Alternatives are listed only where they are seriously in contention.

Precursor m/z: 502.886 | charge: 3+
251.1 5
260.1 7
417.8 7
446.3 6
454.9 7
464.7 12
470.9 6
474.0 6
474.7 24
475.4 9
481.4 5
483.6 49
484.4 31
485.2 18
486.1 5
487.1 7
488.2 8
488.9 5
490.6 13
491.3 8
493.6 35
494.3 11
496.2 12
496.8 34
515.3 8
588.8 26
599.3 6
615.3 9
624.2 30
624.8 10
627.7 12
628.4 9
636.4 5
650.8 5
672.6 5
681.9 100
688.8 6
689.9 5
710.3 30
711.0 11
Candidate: SGDAFHGEQMHYK
Reliability: confident
Other contenders: none in contention
Calculated mass: 1505.6358 Da
Bonds covered: 7 of 12
Measured neutral mass: 1505.636 Da
Specificity: one end was not made by the enzyme
Peak identities: b3 260.1, precursor-H2O+++ 496.8, y8++ 515.3, y9++ 588.8, b11++ 599.3, b6 615.3, y10++ 624.2, y11++ 681.9, y12++ 710.3

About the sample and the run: Recorded for this sample: run type: standard; material: synthetic tryptic peptide pool. Spectra from Orbitrap Fusion ETD, fragmentation method CID. The fragment scans are low resolution (about ±0.5 m/z). Origin: chemical peptide synthesis.